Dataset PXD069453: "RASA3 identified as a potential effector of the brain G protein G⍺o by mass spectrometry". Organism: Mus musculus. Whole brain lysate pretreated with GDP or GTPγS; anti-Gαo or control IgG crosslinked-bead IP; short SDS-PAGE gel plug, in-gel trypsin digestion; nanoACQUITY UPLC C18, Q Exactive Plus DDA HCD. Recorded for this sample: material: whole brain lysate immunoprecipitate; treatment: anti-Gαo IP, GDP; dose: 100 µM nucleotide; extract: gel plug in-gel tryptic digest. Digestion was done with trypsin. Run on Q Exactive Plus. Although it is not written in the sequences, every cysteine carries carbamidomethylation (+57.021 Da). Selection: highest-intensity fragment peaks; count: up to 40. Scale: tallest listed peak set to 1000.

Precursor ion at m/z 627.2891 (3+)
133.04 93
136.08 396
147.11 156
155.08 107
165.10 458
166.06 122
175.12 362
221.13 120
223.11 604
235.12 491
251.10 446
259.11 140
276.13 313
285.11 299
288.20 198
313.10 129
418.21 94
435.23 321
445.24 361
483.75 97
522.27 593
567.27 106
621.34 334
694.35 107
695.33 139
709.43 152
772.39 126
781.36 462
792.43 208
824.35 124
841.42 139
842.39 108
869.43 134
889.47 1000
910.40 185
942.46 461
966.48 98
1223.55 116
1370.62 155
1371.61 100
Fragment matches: {"175.12": "y1 +R", "435.23": "y3 +PY", "522.27": "y4 +S", "621.34": "y5 +V", "781.36": "y6 +C", "910.40": "y7 +E", "1223.55": "y10 +GQQ", "1370.62": "y11 +F", "276.13": "b2 +FQ", "842.39": "b7", "418.21": "y3-NH3", "259.11": "b2-NH3", "567.27": "PHFGQ internal", "133.04": "imm(C(cam))", "136.08": "imm(Y)"}
Ranked matches:
1. FQPHFGQQECVSPYR	near certain
Elemental formula: C84H118N24O24S
Theoretical neutral mass: 1878.8472 Da
Error: -0.9 ppm
Explained intensity: 37%
Bond coverage: 10 of 14
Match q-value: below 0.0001
Order not shown by the fragments: F1-Q2, P3-H4, G6-Q7, P13-Y14